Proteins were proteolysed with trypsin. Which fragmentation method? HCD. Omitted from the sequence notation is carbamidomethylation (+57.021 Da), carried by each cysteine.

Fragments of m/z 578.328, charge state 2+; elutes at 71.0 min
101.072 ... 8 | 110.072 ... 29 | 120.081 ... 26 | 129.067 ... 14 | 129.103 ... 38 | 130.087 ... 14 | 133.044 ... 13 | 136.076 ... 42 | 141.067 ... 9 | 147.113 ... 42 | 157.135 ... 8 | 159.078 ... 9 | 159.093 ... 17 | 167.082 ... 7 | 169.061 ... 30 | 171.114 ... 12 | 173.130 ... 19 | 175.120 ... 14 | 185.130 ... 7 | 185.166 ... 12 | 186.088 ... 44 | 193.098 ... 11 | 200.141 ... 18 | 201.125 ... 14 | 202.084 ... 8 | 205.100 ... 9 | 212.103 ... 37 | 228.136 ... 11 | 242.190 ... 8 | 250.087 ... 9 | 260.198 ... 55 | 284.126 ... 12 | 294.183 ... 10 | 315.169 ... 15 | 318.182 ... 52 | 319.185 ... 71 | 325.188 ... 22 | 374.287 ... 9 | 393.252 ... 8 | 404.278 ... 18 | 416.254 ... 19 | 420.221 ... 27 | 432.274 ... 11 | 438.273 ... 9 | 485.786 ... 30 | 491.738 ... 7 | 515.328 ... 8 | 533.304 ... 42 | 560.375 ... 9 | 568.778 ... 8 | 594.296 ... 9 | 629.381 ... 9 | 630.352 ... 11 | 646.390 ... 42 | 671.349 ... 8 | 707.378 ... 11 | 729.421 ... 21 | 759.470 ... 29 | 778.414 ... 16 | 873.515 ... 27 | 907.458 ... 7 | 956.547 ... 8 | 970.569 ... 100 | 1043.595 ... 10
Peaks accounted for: 175.120 -> y_1, 420.221 -> y_4, 533.304 -> y_5, 646.390 -> y_6, 759.470 -> y_7, 873.515 -> y_8, 970.569 -> y_9, 485.786 -> y_9 2+, 186.088 -> b_2, 169.061 -> b_2-NH3, 325.188 -> internal PNL, 438.273 -> internal PNLL, 101.072 -> immonium Q
Call: GQPNLLLSASR (99%)
PTMs: none
Molecular formula: C49H86N16O16
Share of listed intensity explained: 33%
Bond coverage: 7 of 10
Measured neutral mass: 1154.641 Da
Specificity: one end was not made by the enzyme
Residues whose order the peaks leave open: G1-Q2, S8-S10